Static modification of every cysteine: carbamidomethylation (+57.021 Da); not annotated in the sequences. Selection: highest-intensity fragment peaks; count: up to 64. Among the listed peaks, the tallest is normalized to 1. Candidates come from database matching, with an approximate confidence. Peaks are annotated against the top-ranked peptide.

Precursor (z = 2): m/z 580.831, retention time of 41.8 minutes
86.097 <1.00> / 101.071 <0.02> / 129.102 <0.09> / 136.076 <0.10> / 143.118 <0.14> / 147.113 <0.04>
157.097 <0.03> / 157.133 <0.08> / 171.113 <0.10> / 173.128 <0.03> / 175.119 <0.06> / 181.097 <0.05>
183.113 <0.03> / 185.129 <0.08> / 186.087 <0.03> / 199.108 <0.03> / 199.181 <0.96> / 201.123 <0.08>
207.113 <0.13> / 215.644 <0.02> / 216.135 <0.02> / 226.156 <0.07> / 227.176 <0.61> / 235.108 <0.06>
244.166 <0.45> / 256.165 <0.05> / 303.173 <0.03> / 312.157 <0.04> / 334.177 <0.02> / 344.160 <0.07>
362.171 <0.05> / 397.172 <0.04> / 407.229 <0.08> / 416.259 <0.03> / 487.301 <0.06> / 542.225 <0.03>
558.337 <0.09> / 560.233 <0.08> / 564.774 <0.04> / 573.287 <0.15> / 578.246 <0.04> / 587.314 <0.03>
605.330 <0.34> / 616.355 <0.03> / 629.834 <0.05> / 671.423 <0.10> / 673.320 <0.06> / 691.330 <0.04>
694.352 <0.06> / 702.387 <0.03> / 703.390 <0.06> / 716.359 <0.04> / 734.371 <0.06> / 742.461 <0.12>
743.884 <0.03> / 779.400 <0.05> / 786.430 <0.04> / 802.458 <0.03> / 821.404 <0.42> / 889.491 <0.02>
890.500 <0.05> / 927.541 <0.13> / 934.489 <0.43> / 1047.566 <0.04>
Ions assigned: y(1) +K 147.113, y(2) +P 244.166, y(3) +Y 407.229, y(5) +PT 605.330, y(6) +E 734.371, y(7) +S 821.404, y(8) +I 934.489, y(9) +L 1047.566, b(2) +LL 227.176, y(1)-H2O 129.102, y(2)-H2O 226.156, y(5)-H2O 587.314, y(6)-H2O 716.359, a(2) 199.181, int(PT-CO) 171.113, int(IS-CO) 173.128, int(PT-H2O) 181.097, int(IS-H2O) 183.113, int(PT) 199.108, int(IS) 201.123, int(PTY-H2O) 344.160, int(PTY) 362.171, immonium L/I 86.097, immonium Y 136.076
Candidates, best first:
  LLISEPTYPK: almost certain
Share of listed intensity explained: 70%
Cleavages seen: 8 of 9
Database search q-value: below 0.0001
Protein: GH26 domain-containing protein (FRAAL5891, Q0RDF3)
Position in protein: 418-427
Species: Frankia alni
Measured neutral mass: 1159.647 Da
Residues whose order the peaks leave open: P6-T7
Likely co-fragmented peptide: AYGQALAALGAR, 2+, precursor 581.32. Ions: y(1) 175.119, b(2) 235.108, y(4) 416.259, y(5) 487.301, y(6) 558.337, y(7) 671.423, y(8) 742.461, y(10) 927.541

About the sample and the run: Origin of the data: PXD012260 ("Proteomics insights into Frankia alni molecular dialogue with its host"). Biological source: Frankia alni ACN14a. The peptides come from proteins digested with trypsin. For these measurements the instrument was Q Exactive.